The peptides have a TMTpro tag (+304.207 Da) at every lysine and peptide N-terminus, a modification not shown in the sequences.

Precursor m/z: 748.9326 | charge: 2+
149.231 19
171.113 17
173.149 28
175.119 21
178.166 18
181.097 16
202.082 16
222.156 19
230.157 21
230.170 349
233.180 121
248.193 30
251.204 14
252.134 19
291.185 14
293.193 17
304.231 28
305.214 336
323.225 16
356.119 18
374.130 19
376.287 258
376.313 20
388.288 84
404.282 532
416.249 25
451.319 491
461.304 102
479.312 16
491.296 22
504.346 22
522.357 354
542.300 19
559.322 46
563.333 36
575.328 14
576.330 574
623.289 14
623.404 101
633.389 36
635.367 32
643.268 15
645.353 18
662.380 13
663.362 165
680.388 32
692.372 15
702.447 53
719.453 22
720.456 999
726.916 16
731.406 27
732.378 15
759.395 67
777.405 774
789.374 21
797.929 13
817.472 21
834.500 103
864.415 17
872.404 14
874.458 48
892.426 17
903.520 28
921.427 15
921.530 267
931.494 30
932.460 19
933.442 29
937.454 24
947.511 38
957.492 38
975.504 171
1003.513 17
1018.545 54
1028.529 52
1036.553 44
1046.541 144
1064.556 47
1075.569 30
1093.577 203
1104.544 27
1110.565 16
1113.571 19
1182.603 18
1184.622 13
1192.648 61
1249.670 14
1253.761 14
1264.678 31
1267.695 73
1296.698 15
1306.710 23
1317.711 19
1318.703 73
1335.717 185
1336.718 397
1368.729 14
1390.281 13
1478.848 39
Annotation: y(1) +K at 451.319; y(2) +A at 522.357; y(3) +T at 623.404; y(4) +P at 720.456; y(5) +N at 834.500; y(6) +S at 921.530; y(7) +D at 1036.553; y(8) +G at 1093.577; b(1) +V at 404.282; b(2) +G at 461.304; b(3) +D at 576.330; b(4) +S at 663.362; b(5) +N at 777.405; b(6) +P at 874.458; b(7) +T at 975.504; b(8) +A at 1046.541; y(2)-H2O at 504.346; y(4)-H2O at 702.447; y(5)-NH3 at 817.472; y(6)-H2O at 903.520; y(7)-H2O at 1018.545; y(8)-H2O at 1075.569; b(4)-H2O at 645.353; b(5)-H2O at 759.395; b(7)-H2O at 957.492; b(8)-H2O at 1028.529; a(1) at 376.287; a(4) at 635.367; a(7) at 947.511; int SN at 202.082; int GDSN at 374.130; tag ion at 305.214
Sequence: VGDSNPTAK
ID confidence: 99%
PTMs: only the fixed ones; Calculated mass: 1495.8492 Da; Share of listed intensity explained: 70%; Bonds covered: 8 of 8; Source protein: Claudin-19 (Cldn19, Q9ET38); Residues: 107-115; Organism: Mus musculus; Precursor neutral mass: 1495.851 Da; Stretches of unproven order: none

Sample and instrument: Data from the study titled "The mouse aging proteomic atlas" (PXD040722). The sample is from Mus musculus. Recorded for this sample: strain: C57BL/6J; genotype: wild type; mixed in run: ages 6, 15, 24 and 30 months. The protease here was trypsin. Recorded on Orbitrap Fusion Lumos.